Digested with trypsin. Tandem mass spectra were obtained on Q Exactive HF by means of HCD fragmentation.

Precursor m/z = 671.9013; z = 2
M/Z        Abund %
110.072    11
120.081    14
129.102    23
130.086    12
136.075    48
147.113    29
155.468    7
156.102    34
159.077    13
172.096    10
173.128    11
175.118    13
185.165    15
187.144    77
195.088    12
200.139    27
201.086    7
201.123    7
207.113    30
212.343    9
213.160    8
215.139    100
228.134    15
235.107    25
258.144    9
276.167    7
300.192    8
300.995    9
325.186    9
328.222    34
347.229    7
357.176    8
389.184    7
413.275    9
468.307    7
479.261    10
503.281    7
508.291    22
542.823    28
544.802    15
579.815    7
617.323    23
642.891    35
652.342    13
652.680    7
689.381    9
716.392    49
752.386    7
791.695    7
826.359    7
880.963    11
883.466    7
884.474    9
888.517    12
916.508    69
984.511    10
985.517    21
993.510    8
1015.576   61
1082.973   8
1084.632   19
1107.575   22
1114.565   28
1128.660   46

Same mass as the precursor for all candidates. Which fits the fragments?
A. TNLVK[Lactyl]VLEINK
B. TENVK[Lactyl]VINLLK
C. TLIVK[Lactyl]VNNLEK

TLIVK[Lactyl]VNNLEK, labeled C. The matched b and y ions number 2 for A, 1 for B and 10 for C.

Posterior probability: 90%
Marked peaks: 129.102 = y1-H2O; 130.086 = y1-NH3; 147.113 = y1; 185.165 = internal-IV-CO; 187.144 = a2; 200.139 = internal-NL-CO; 213.160 = internal-IV; 215.139 = b2; 228.134 = internal-NL; 258.144 = y2-H2O; 300.192 = internal-VK[Lactyl]; 328.222 = b3; 357.176 = internal-NLE; 413.275 = internal-IVK[Lactyl]; 503.281 = y4; 508.291 = y8++; 617.323 = y5; 716.392 = y6; 916.508 = y7; 1015.576 = y8; 1128.660 = y9